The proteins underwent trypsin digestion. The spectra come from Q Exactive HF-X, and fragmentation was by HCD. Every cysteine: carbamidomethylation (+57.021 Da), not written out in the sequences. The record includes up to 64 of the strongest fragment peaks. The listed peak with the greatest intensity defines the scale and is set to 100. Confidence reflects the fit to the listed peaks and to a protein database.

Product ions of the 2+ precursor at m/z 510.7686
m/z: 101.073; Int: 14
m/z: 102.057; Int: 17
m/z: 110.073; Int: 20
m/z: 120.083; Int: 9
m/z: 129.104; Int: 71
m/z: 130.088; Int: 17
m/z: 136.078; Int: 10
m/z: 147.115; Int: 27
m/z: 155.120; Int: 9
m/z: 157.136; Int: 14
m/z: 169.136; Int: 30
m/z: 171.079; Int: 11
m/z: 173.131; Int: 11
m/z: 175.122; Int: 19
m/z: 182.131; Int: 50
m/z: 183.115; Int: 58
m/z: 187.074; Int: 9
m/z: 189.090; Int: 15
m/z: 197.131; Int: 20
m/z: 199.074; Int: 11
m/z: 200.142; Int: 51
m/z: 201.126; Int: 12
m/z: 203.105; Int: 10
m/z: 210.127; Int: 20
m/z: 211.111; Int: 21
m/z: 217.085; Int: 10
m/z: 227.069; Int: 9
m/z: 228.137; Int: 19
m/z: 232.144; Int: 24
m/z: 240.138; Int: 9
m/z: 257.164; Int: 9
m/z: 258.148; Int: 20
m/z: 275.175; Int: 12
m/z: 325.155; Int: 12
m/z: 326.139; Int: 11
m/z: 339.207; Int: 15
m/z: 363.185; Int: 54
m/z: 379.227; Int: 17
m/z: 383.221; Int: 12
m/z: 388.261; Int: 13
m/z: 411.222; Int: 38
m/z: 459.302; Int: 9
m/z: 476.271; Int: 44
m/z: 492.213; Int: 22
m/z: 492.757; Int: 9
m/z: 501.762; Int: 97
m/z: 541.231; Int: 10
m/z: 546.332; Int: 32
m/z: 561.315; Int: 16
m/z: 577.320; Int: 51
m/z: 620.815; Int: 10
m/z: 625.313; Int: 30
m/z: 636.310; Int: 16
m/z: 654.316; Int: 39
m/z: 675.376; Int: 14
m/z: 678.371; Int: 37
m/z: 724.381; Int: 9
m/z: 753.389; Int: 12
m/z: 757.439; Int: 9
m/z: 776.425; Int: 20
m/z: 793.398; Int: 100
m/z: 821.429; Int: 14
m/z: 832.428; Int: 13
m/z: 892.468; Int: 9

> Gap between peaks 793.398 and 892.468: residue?
Gap 99.070: valine (V), residue mass 99.068.

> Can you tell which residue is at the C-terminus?
Residue: arginine (R).

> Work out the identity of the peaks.
101.073 a1
175.122 y1
189.090 int(DT-CO)
199.074 int(DT-H2O)
200.142 a2
203.105 int(TT)
210.127 b2-H2O
211.111 b2-NH3
217.085 int(DT)
228.137 b2
232.144 y2
325.155 b3-H2O
326.139 b3-NH3
363.185 y3
476.271 y4
501.762 precursor-H2O 2+
577.320 y5
678.371 y6
793.398 y7
892.468 y8

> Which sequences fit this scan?
QVDTTIMGR
P(correct): 99%
Could also be: n/a

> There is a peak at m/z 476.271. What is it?
The signal at m/z 476.271 corresponds to y4, namely the last 4 residues (IMGR), charge 1+.

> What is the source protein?
Dihydrofolate reductase family protein (MX635_13145, A0AAW8RGM6, Carnobacterium divergens), residues 44 to 52; it is shared, with other genes numbering 1.